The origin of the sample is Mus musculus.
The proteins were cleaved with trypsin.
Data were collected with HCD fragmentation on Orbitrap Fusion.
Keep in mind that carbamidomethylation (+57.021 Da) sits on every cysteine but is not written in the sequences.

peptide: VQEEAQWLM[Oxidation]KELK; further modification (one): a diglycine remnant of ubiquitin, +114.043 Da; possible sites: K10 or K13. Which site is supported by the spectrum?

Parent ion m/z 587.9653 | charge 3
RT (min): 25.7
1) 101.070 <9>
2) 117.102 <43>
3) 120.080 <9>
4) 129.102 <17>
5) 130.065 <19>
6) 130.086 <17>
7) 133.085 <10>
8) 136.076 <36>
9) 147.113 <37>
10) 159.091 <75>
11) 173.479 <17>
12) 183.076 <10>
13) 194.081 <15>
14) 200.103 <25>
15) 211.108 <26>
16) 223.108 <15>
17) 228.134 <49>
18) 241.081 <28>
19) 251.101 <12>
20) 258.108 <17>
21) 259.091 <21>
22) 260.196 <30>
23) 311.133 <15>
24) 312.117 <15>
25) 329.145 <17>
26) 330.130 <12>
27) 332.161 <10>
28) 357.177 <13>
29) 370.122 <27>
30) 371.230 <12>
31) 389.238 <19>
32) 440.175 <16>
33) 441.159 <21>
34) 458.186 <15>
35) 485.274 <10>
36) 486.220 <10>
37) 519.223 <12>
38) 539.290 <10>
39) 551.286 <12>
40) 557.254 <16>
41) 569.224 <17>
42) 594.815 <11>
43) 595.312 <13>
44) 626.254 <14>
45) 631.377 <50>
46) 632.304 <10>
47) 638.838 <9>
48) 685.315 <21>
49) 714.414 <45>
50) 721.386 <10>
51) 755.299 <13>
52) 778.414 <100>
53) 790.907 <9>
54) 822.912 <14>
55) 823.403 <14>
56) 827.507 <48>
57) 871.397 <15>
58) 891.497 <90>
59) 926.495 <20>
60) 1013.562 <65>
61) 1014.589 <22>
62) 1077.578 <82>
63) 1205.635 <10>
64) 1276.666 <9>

The answer is K10, corresponding to VQEEAQWLM[Oxidation]K[GG]ELK. K10, not K13, is consistent with y1 at 147.113, y2 at 260.196 and y3 at 389.238.

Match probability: 0.99
Peak labels:
101.070	imm. Q
129.102	y1-H2O
130.086	y1-NH3
147.113	y1
159.091	imm. W
200.103	internal-AQ
211.108	b2-NH3
228.134	b2
241.081	internal-EE-H2O
258.108	internal-QE
259.091	internal-EE
260.196	y2
311.133	internal-EAQ-H2O
312.117	internal-EEA-H2O
329.145	internal-EAQ
330.130	internal-EEA
357.177	b3
371.230	y3-H2O
389.238	y3
458.186	internal-QEEA
485.274	internal-K[GG]EL
486.220	b4
519.223	internal-M[Oxidation]K[GG]E
539.290	y7++
557.254	b5
594.815	y8-NH3++
595.312	y8-NH3++ 13C
631.377	y4
632.304	internal-LM[Oxidation]K[GG]E
638.838	y9++
685.315	b6
714.414	y5-CH4SO
778.414	y5
822.912	y12-H2O++
823.403	y12-NH3++
871.397	b7
891.497	y6
1077.578	y7
1205.635	y8
1276.666	y9